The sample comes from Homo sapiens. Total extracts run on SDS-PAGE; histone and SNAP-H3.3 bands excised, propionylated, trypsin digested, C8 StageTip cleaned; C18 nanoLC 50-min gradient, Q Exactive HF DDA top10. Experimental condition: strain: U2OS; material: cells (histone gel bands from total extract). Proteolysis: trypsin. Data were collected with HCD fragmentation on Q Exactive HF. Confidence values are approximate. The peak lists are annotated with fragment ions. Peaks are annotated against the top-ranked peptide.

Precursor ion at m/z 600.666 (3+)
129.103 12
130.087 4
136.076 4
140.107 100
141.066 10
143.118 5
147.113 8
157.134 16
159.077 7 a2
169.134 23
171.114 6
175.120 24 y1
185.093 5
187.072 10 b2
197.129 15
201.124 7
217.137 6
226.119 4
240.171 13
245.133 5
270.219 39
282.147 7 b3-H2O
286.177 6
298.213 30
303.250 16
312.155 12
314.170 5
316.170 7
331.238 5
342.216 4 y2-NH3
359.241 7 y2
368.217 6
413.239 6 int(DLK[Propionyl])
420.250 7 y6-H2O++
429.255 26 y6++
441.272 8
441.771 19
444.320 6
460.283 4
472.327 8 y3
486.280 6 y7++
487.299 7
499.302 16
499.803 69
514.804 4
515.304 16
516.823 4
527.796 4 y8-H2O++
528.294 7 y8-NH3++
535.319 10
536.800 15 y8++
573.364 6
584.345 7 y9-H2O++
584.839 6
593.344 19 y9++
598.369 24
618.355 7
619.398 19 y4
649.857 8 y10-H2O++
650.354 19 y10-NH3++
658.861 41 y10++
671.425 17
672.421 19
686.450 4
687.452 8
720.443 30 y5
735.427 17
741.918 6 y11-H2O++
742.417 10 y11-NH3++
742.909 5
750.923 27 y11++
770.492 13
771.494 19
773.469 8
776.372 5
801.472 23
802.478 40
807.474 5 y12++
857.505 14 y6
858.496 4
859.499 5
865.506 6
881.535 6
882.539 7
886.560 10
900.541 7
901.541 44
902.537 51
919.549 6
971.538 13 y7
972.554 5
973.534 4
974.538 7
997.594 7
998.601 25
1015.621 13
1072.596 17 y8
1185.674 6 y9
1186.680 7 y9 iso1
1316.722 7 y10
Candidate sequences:
* ADLK[Propionyl]MLTNHTFIK[Propionyl]R - 90%
Modified residues: propionylation on K4 and propionylation on K13 | Elemental formula: C81H134N22O22S | Theoretical neutral mass: 1798.9764 Da | Source protein: Dual specificity mitogen-activated protein kinase kinase 2 (MAP2K2, P36507) | Location: 358-371 | Neutral mass: 1798.976 Da | Residues whose order the peaks leave open: A1-D2